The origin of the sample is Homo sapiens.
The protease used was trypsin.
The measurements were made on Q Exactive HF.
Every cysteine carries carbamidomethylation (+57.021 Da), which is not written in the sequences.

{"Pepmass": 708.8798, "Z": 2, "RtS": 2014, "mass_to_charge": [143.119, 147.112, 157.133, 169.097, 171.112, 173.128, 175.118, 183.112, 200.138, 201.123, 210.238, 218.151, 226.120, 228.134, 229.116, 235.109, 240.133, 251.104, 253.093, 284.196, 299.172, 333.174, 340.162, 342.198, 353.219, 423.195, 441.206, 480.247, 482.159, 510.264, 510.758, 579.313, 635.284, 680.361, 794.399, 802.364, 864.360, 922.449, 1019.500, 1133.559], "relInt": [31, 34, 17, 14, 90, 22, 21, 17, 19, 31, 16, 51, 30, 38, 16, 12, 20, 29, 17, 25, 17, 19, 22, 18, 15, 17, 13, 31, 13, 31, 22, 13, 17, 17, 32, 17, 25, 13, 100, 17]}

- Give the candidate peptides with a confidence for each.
  VALNPQNTVFDAK 0.99

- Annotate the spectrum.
  143.12 (a2+) | 147.11 (y1+) | 171.11 (b2+) | 200.14 (y2-H2O+) | 201.12 (y2-NH3+) | 218.15 (y2+) | 226.12 (internal PQ) | 228.13 (internal LN) | 284.20 (b3+) | 299.17 (internal ALN) | 333.17 (y3+) | 340.16 (internal NPQ) | 441.21 (internal PQNT) | 480.25 (y4+) | 510.26 (y9++) | 579.31 (y5+) | 680.36 (y6+) | 794.40 (y7+) | 922.45 (y8+) | 1019.50 (y9+) | 1133.56 (y10+)